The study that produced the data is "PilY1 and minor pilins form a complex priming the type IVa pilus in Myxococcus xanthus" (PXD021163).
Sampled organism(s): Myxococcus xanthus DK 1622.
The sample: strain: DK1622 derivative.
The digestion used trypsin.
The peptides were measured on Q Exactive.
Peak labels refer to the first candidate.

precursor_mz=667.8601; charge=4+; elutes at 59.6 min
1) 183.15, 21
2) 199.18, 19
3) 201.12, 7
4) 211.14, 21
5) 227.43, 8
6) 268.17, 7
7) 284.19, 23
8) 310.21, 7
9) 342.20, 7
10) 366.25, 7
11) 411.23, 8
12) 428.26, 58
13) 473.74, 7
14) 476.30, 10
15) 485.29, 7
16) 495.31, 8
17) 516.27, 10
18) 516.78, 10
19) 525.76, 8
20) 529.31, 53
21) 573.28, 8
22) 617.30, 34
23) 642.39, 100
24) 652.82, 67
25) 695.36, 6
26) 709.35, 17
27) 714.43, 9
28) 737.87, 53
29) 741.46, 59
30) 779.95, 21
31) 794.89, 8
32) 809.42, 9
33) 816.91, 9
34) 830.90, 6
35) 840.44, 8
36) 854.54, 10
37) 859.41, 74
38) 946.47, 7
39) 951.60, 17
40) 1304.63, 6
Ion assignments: 642.39 y6, 859.41 b17++, 652.82 b13++, 741.46 y7, 428.26 y4, 529.31 y5, 737.87 b15++, 617.30 b12++, 211.14 internal PL, 183.15 internal PL-CO, 709.35 b14++, 951.60 y9, 476.30 y9++, 854.54 y8, 809.42 b8, 573.28 b17+++, 411.23 y4-NH3, 946.47 b9, 473.74 b9++, 310.21 internal PLV, 268.17 internal GPL, 830.90 b16++, 1304.63 b13
Top candidate: DSTHALALHATDAIGWGPLVLTPGVR (confidence 50%) or DSTHAIALHATDAIGWGPLVLTPGVR (confidence 50%)
Measured neutral mass: 2667.411 Da